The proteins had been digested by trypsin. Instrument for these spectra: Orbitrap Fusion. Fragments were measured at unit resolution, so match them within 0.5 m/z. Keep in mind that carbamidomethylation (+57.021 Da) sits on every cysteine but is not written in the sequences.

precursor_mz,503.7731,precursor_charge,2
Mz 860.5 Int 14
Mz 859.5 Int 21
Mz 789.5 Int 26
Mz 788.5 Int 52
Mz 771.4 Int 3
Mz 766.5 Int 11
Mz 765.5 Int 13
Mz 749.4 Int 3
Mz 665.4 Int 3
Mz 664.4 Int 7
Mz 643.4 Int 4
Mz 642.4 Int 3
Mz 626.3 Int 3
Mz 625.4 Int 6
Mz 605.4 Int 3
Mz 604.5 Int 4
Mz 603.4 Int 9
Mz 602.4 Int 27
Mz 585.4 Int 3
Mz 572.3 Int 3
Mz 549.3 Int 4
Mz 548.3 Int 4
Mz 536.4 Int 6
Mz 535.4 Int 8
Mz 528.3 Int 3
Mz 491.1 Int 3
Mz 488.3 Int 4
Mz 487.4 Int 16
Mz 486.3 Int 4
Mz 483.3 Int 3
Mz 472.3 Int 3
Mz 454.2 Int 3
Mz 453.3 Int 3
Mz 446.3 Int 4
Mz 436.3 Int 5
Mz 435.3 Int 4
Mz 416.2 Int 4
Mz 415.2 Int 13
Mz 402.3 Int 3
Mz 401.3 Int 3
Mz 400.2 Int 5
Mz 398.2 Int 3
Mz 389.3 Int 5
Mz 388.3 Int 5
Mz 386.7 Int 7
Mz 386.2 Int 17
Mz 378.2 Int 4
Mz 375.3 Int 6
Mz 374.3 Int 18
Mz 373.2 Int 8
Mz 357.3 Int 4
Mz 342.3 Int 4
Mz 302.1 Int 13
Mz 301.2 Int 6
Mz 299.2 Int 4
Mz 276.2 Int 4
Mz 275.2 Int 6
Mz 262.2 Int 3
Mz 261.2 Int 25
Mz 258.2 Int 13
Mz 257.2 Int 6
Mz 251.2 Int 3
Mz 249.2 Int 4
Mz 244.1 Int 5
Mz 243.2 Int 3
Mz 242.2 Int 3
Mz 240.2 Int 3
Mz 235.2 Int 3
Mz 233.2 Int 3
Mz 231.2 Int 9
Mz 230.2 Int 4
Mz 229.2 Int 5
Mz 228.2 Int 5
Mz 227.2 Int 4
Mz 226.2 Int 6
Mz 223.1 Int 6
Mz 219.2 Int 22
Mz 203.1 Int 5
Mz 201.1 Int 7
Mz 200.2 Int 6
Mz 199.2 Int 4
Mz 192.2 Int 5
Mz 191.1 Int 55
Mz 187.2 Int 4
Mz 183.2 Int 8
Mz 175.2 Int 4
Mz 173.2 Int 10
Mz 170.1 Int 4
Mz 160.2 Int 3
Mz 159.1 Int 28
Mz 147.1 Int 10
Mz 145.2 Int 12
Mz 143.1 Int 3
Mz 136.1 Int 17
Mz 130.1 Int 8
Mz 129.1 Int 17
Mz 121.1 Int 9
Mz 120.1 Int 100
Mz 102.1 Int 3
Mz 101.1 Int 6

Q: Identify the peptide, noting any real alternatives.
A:
- FAWDILNK, confident, 99%

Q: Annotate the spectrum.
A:
* 129.1 = y1-18
* 147.1 = y1
* 159.1 = Imm-W
* 191.1 = a2
* 201.1 = b2-18
* 219.2 = b2
* 261.2 = y2
* 357.3 = y3-17
* 374.3 = y3
* 375.3 = y3 iso1
* 487.4 = y4
* 488.3 = y4 iso1
* 585.4 = y5-17
* 602.4 = y5
* 603.4 = y5 iso1
* 771.4 = y6-17
* 788.5 = y6
* 789.5 = y6 iso1
* 859.5 = y7